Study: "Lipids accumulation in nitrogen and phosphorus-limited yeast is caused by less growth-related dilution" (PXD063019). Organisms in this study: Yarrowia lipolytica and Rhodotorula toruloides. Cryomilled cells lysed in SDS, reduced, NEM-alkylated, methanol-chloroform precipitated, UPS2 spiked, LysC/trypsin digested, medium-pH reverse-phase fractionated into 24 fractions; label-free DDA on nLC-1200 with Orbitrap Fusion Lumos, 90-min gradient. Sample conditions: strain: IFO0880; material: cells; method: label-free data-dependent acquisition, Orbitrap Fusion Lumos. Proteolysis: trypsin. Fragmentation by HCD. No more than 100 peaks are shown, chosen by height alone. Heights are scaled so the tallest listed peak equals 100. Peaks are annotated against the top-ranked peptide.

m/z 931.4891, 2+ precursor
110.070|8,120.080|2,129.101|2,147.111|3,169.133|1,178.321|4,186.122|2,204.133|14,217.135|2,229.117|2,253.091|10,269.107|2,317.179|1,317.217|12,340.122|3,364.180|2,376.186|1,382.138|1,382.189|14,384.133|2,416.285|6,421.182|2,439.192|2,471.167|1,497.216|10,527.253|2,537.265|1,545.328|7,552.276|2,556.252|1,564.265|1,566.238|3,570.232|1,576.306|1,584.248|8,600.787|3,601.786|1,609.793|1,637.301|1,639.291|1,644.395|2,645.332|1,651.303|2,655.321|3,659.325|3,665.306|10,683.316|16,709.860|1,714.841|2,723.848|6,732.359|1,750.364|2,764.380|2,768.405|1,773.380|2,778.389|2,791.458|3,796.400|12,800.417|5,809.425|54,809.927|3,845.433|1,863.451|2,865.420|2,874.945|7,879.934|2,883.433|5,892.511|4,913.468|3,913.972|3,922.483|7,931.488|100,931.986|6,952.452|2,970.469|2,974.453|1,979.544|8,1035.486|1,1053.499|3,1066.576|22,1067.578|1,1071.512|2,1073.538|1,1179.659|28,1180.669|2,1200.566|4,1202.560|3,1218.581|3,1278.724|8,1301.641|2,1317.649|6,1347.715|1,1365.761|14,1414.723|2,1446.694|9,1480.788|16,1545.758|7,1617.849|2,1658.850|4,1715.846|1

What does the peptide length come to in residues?
It contains 17 residues.

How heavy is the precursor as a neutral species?
Using (m/z − 1.00728) × 2, the mass is 1860.964 Da.

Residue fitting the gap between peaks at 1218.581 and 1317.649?
The gap amounts to 99.068; the matching residue is valine (V) at residue mass 99.068.

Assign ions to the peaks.
110.07 [immonium H] | 120.08 [immonium F] | 129.10 [y1-H2O] | 147.11 [y1] | 186.12 [y2-H2O] | 204.13 [y2] | 217.14 [a2] | 229.12 [int. VE] | 253.09 [int. HD] | 269.11 [int. MH] | 317.22 [y3] | 340.12 [int. HDS] | 364.18 [b3-H2O] | 376.19 [int. FVE] | 382.19 [b3] | 384.13 [int. MHD] | 416.29 [y4] | 439.19 [int. HDSV] | 471.17 [int. MHDS] | 497.22 [b4] | 527.25 [b10-H2O++] | 545.33 [y5] | 556.25 [a5] | 566.24 [b5-H2O] | 584.25 [b5] | 600.79 [b11-H2O++] | 609.79 [b11++] | 644.40 [y6] | 655.32 [a6] | 659.33 [b12++] | 665.31 [b6-H2O] | 683.32 [b6] | 714.84 [b13-H2O++] | 723.85 [b13++] | 764.38 [b14-H2O++] | 768.41 [a7] | 773.38 [b14++] | 778.39 [b7-H2O] | 791.46 [y7] | 796.40 [b7] | 800.42 [y15-H2O++] | 809.43 [y15++] | 809.93 [y15++ iso1] | 865.42 [b8-H2O] | 874.95 [y16++] | 883.43 [b8] | 892.51 [y8] | 922.48 [parent-H2O++] | 931.49 [parent++] | 931.99 [parent++ iso1] | 952.45 [b9-H2O] | 970.47 [b9] | 979.54 [y9] | 1053.50 [b10-H2O] | 1066.58 [y10] | 1067.58 [y10 iso1] | 1071.51 [b10] | 1179.66 [y11] | 1180.67 [y11 iso1] | 1200.57 [b11-H2O] | 1218.58 [b11] | 1278.72 [y12] | 1317.65 [b12] | 1365.76 [y13] | 1446.69 [b13] | 1480.79 [y14] | 1545.76 [b14] | 1617.85 [y15] | 1658.85 [b15]

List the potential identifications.
LMHDSVLSSTFVEVIGK
Certainty: near certain, 99%